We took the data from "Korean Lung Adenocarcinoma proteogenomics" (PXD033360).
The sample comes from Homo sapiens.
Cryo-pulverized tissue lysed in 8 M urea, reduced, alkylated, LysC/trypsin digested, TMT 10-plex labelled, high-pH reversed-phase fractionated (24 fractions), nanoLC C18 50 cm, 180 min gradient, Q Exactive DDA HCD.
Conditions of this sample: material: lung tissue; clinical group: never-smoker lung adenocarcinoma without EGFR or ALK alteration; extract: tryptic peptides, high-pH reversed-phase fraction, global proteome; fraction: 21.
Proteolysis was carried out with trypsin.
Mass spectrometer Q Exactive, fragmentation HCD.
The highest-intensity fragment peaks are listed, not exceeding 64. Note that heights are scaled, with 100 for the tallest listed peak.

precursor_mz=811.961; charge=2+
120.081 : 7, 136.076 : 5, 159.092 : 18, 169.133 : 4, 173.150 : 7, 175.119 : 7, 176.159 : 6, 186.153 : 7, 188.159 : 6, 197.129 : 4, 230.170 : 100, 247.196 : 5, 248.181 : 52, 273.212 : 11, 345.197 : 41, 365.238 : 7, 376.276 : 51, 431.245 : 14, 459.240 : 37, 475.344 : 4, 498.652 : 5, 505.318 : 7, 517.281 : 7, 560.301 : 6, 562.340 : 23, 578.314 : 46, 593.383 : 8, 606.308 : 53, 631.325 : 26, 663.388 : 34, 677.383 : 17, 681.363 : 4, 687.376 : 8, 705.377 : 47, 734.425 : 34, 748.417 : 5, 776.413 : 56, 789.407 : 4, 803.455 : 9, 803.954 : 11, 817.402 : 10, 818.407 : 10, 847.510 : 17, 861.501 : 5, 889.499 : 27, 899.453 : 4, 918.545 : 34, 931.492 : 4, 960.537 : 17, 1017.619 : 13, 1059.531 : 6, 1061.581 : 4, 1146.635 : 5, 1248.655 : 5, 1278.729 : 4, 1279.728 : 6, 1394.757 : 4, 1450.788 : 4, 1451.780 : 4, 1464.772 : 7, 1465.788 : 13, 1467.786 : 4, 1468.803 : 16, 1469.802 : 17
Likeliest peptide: (tmt)-DNFVALATGEK(tmt)
Confidence in the match: very strong
Chemical formula: C67[13C]8H121N15[15N]2O22 | Theoretical neutral mass: 1621.9081 Da | Intensity explained: 69% | Protein match: Peptidyl-prolyl cis-trans isomerase B (PPIB, P23284) | Location: 74-84 | Residues whose order the peaks leave open: none
Fragment annotation: 120.081 imm. F | 230.170 cleaved tag | 345.197 b1 | 376.276 y1 | 431.245 a2 | 459.240 b2 | 505.318 y2 | 562.340 y3 | 578.314 a3 | 606.308 b3 | 663.388 y4 | 677.383 a4 | 705.377 b4 | 734.425 y5 | 748.417 a5 | 776.413 b5 | 803.455 parent-NH3^2 | 803.954 parent-NH3^2 13C | 847.510 y6 | 861.501 a6 | 889.499 b6 | 918.545 y7 | 960.537 b7 | 1017.619 y8 | 1061.581 b8 | 1278.729 y10 | 1279.728 y10 13C